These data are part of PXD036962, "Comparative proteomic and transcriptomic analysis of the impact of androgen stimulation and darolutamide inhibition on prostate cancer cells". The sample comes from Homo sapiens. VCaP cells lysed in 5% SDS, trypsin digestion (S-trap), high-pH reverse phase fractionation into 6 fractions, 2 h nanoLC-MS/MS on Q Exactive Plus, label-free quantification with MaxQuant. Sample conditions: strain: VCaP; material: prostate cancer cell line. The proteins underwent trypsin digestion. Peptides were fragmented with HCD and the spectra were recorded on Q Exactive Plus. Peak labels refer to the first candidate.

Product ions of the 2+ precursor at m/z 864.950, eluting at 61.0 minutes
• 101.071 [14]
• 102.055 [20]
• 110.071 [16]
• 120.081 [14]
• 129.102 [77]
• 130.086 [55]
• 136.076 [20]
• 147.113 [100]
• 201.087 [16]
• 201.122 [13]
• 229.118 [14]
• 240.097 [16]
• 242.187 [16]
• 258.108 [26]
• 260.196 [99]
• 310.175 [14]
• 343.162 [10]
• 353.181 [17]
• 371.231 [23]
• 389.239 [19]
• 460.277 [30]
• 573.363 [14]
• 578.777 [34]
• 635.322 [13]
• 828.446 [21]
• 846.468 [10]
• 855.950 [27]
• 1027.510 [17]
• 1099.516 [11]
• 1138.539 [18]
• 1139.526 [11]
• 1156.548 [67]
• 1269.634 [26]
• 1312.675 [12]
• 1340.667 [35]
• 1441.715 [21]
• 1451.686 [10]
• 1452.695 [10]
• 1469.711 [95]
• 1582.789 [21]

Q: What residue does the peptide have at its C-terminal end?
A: K, lysine.

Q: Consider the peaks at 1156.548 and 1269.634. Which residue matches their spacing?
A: Measured gap 113.086 versus residue mass 113.084: a match to leucine or isoleucine (L/I).

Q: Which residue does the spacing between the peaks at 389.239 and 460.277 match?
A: Measured gap 71.038 versus residue mass 71.037: a match to alanine (A).

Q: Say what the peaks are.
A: 101.071 (imm(Q)); 102.055 (a1+); 129.102 (y1-H2O+); 130.086 (y1-NH3+); 147.113 (y1+); 201.087 (int AE); 240.097 (b2-H2O+); 242.187 (y2-H2O+); 258.108 (b2+); 260.196 (y2+); 353.181 (b3-H2O+); 371.231 (y3-H2O+); 389.239 (y3+); 460.277 (y4+); 573.363 (y5+); 578.777 (b9++); 635.322 (b10++); 855.950 (precursor-H2O++); 1027.510 (b8+); 1138.539 (b9-H2O+); 1139.526 (b9-NH3+); 1156.548 (b9+); 1269.634 (b10+); 1312.675 (a11+); 1340.667 (b11+); 1441.715 (a12+); 1451.686 (b12-H2O+); 1452.695 (b12-NH3+); 1469.711 (b12+); 1582.789 (b13+)

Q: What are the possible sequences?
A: EQLLEREEEIAELK
Match confidence: strong
Next best: nothing close

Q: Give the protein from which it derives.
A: Liprin-alpha-3 (PPFIA3, O75145), residues 94 to 107 (not unique: other genes encoding it, 1).

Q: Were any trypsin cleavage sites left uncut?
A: The enzyme failed to cut after R6, giving a count of 1.

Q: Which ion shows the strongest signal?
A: Peak at m/z 147.113, assigned y1+: the last residue (K), charge 1+.

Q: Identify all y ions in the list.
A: y1, y2, y3, y4 and y5.